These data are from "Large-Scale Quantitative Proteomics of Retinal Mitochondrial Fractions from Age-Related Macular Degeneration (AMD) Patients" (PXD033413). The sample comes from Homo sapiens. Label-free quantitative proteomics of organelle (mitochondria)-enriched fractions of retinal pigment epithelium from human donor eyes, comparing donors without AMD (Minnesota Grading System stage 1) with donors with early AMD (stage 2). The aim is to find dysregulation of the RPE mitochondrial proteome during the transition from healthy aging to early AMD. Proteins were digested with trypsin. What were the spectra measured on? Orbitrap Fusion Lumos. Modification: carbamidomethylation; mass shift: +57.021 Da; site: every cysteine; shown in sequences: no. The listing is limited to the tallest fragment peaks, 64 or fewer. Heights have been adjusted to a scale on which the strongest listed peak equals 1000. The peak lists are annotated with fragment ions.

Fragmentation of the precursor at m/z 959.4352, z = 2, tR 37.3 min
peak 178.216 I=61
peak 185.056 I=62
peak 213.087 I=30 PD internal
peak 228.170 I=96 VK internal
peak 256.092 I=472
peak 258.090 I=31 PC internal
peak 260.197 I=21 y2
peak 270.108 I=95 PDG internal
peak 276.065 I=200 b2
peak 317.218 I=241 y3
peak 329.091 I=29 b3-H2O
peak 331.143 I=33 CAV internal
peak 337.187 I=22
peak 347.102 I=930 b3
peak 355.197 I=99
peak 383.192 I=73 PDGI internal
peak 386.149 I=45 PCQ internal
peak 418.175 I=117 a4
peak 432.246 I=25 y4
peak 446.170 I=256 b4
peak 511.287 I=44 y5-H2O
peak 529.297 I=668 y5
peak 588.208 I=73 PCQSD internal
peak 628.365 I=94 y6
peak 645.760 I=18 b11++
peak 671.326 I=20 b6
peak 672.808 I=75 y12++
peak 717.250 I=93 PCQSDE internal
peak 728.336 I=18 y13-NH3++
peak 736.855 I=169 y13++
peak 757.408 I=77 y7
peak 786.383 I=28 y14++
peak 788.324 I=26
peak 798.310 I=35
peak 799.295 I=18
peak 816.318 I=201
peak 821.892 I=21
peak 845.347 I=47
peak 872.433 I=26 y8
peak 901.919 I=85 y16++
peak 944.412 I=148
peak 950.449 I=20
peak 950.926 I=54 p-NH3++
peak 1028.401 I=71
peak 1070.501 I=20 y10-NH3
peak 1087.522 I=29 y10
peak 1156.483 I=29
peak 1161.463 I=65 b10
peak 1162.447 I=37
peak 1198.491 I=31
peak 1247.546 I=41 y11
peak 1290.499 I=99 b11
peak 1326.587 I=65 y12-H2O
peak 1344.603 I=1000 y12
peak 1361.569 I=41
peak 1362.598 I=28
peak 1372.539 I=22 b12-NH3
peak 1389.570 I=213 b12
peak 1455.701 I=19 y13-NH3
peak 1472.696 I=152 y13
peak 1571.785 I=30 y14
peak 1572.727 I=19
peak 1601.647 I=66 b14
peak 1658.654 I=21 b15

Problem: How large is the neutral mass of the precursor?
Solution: 1916.856 Da, found by subtracting 1.00728 from the m/z and multiplying the difference by 2.

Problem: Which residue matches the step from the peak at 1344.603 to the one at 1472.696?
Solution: Here the gap is 128.093, a match for lysine (K) with its residue mass of 128.095.

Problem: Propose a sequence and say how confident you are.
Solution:
1) DCAVKPCQSDEVPDGIK (99%)